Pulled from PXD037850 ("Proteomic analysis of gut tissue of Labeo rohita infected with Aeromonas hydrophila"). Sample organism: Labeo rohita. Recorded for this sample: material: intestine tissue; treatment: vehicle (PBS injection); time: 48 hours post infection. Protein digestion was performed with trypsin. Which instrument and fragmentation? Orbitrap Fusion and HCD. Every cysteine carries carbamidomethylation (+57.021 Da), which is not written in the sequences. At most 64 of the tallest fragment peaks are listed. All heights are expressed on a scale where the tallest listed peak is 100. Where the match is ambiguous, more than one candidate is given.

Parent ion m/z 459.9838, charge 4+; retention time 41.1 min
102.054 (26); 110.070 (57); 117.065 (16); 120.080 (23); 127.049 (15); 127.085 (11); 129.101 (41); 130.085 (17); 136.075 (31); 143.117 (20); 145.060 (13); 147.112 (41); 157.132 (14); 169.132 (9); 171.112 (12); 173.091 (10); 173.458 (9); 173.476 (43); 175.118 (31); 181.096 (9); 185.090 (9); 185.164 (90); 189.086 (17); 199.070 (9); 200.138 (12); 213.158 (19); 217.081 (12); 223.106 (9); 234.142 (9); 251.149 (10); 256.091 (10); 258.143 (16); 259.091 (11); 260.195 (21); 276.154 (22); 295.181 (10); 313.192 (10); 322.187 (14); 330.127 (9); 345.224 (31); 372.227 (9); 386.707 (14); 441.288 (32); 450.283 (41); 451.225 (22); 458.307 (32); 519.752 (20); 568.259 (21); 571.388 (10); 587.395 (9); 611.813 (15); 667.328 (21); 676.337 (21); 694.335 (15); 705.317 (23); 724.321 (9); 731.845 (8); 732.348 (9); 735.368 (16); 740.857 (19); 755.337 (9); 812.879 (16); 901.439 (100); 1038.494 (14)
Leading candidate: VLGSEEALHPVHYEEK
Match probability: 99%
Mods: none | Molecular formula: C82H125N21O27 | Explained intensity: 64% | Residues the ladder does not order: V1-L2, G3-S4, A7-L8, P10-V11, Y13-E14
Marked peaks:
102.054 → immonium E
110.070 → immonium H
117.065 → int GS-CO
127.049 → int GS-H2O
129.101 → y1-H2O
130.085 → y1-NH3
136.075 → immonium Y
143.117 → int LG-CO
145.060 → int GS
147.112 → y1
171.112 → int LG
185.164 → a2
189.086 → int SE-CO
199.070 → int SE-H2O
213.158 → b2
217.081 → int SE
251.149 → int LH
258.143 → y2-H2O
259.091 → int EE
276.154 → y2
322.187 → int ALH
330.127 → int EEA
451.225 → y7++
519.752 → y8++
568.259 → y4
611.813 → y10++
667.328 → y11-H2O++
676.337 → y11++
705.317 → y5
731.845 → y12-H2O++
732.348 → y12-NH3++
740.857 → y12++
755.337 → int PVHYEE
812.879 → y14++
901.439 → y7
1038.494 → y8